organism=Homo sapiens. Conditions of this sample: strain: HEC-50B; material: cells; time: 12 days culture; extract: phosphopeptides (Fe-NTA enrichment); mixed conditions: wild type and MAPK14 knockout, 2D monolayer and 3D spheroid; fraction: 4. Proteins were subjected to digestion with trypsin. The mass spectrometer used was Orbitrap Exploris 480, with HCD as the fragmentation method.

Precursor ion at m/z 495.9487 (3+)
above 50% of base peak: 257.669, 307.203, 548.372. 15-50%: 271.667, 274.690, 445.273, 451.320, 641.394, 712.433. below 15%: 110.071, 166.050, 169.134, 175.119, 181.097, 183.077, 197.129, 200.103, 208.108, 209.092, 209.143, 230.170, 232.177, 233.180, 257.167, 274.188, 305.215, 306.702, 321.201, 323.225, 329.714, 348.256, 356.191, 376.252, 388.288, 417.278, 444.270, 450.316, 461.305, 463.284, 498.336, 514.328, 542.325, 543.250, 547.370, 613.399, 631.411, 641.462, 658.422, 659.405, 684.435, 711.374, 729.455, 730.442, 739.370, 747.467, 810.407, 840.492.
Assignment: [TMTpro]-AS[Phospho]PVAQPK[TMTpro] (secure, 99%)
PTMs: a TMTpro tag on the N-terminus, phosphorylation on S2 and a TMTpro tag on K8
Formula: C51[13C]14H111N12[15N]4O20P
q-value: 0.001
Taxon: Homo sapiens
Precursor neutral mass: 1484.824 Da
Specificity: one end was not made by the enzyme
Order taken from the database: P3-V4
Ion assignments: y2 548.372; b2-H3PO4 445.273; y1 451.320; y2²⁺ 274.690; b4-H3PO4 641.394; b5-H3PO4 712.433; y3-NH3 659.405; b3-H3PO4 542.325; whole tag 305.215; internal AQ 200.103; b4 739.370; a4 711.374; b1 376.252; b5 810.407; b2 543.250; internal PV-CO 169.134; y4-NH3 730.442; a1 348.256; y3-H2O 658.422; y4 747.467; b6-H3PO4 840.492; y4-H2O 729.455; internal PV 197.129